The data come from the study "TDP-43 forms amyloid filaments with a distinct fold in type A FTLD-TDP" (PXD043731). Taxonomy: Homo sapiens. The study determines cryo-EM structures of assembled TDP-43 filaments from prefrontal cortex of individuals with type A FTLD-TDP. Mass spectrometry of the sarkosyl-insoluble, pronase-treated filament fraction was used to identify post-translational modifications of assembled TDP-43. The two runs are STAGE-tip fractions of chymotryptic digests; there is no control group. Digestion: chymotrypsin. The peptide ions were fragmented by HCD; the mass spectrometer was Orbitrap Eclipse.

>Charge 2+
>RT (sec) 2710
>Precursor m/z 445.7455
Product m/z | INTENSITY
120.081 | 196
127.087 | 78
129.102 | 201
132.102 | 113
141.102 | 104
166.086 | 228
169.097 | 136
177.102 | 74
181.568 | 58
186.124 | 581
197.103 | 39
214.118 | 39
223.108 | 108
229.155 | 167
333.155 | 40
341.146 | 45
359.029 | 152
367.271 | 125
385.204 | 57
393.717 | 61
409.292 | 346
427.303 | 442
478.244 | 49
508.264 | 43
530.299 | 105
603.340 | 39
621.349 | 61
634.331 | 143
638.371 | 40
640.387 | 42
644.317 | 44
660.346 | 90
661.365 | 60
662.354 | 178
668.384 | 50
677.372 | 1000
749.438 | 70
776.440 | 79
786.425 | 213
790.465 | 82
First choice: NVGRLQGF
Conf.: almost certain
Formula: C39H63N13O11 | Calculated monoisotopic mass: 889.4770 Da | Matched intensity: 42% | Bond coverage: 4 of 7 | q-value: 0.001 | Measured neutral mass: 889.476 Da | Cleavage: one end was not made by the enzyme | Order not shown by the fragments: G3-Q6
Ion assignments: y6+ at 677.372; a2+ at 186.124; y1+ at 166.086; Imm-F at 120.081; y2+ at 223.108; y6-NH3+ at 660.346; y7+ at 776.440; b6+ at 668.384; a6+ at 640.387; y3-H2O+ at 333.155; b2+ at 214.118